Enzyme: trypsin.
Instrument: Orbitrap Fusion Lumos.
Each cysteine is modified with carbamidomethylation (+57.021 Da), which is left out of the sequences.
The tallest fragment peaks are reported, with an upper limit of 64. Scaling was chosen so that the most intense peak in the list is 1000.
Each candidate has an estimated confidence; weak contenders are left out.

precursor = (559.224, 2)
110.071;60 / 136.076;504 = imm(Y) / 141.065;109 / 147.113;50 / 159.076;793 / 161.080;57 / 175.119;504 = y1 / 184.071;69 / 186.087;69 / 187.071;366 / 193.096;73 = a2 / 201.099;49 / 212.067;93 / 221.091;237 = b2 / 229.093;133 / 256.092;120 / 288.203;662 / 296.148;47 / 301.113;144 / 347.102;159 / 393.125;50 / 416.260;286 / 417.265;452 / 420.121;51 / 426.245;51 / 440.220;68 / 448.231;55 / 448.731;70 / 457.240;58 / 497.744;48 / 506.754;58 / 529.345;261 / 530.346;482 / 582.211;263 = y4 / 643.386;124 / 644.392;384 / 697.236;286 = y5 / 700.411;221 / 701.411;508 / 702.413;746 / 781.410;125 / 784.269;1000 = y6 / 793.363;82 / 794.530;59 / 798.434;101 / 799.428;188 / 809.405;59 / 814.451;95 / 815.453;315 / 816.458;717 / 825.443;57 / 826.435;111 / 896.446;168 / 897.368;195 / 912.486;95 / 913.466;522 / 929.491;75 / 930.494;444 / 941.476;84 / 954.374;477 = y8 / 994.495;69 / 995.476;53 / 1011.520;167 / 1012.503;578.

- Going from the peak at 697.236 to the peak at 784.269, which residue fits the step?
  Delta = 87.033; match: serine (S) (residue mass 87.032).

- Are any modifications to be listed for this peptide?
  No, none.

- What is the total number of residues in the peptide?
  9 residues long.

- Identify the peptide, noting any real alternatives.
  {"YGLSDCCSR": "very high"}

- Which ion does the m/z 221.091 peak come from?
  m/z 221.091, ion b2, the first 2 residues (YG), charge 1+.

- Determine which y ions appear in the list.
  y1, y4, y5, y6 and y8.

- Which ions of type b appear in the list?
  b2.

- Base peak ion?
  The ion y6 accounts for m/z 784.269: the last 6 residues (SDCCSR), charge 1+.